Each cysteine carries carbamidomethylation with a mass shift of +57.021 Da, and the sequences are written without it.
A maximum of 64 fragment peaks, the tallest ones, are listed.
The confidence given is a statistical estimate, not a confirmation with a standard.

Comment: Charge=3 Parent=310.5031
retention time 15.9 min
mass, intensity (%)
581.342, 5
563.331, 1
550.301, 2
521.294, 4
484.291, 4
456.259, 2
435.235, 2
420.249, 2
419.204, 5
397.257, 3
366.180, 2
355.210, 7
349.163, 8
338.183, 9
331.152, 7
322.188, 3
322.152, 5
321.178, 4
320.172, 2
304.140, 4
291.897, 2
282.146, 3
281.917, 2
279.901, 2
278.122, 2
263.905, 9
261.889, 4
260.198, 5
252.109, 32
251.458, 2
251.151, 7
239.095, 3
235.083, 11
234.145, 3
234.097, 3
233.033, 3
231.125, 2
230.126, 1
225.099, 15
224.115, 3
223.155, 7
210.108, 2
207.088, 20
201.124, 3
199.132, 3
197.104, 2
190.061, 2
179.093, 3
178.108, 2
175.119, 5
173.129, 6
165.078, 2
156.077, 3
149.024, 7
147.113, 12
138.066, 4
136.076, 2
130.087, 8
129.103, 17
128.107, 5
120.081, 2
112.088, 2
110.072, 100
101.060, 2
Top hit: HNPPSHLK (prob. 0.99)
PTMs: none
Elemental formula: C41H64N14O11
Monoisotopic mass: 928.4879 Da
Matched intensity: 73%
Bonds covered: 6 of 7
Observed mass: 928.487 Da
Matched peaks: 110.072 (imm H), 129.103 (y1-H2O+), 130.087 (y1-NH3+), 147.113 (y1+), 197.104 (internal SH-CO), 199.132 (y3++), 207.088 (internal SH-H2O), 223.155 (internal HL-CO), 224.115 (a2+), 225.099 (internal SH), 234.097 (b2-H2O+), 235.083 (b2-NH3+), 251.151 (internal HL), 252.109 (b2+), 260.198 (y2+), 282.146 (internal PPS), 304.140 (internal PSH-H2O), 320.172 (internal SHL-H2O), 322.152 (internal PSH), 331.152 (b3-H2O+), 338.183 (internal SHL), 349.163 (b3+), 397.257 (y3+), 419.204 (internal PPSH), 435.235 (internal PSHL), 484.291 (y4+), 563.331 (y5-H2O+), 581.342 (y5+)

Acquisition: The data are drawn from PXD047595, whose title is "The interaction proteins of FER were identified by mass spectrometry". The sample originates from Arabidopsis thaliana. Conditions of this sample: genotype: FER-GFP transgenic; treatment: FER-GFP pull-down. The digest was prepared with trypsin. Instrument = Q Exactive Plus; fragmentation = HCD.